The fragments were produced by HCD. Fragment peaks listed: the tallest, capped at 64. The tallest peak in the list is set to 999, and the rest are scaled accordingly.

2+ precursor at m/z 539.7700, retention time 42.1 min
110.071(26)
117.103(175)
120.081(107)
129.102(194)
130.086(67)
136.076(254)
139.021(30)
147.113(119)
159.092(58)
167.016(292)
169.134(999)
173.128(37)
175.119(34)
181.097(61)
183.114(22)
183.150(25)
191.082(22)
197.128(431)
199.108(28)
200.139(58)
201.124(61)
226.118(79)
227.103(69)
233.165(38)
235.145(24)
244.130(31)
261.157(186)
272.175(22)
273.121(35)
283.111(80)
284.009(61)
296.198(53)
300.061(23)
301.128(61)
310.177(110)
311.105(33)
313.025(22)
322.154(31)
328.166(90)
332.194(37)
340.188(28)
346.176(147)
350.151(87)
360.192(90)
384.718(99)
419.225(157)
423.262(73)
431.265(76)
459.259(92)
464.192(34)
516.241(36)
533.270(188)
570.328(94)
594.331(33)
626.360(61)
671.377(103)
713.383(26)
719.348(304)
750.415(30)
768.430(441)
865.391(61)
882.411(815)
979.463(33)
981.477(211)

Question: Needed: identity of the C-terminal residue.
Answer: Lysine (K)

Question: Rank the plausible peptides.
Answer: PVYWNSANK
ID confidence: 0.99
Also possible: none found

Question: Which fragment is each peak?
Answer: [(169.134, "a2"), (882.411, "y7"), (197.128, "b2"), (719.348, "y6"), (136.076, "imm Y"), (981.477, "y8"), (129.102, "y1-H2O"), (533.270, "y5"), (261.157, "y2"), (419.225, "y4"), (147.113, "y1"), (360.192, "b3"), (350.151, "internal YW"), (130.086, "y1-NH3"), (865.391, "y7-NH3"), (301.128, "internal WN"), (159.092, "imm W"), (332.194, "y3"), (516.241, "y5-NH3"), (273.121, "internal NSA"), (464.192, "internal YWN"), (244.130, "y2-NH3"), (322.154, "internal YW-CO")]

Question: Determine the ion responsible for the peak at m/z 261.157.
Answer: The peak at m/z 261.157 is y2: the last 2 residues (NK), charge 1+.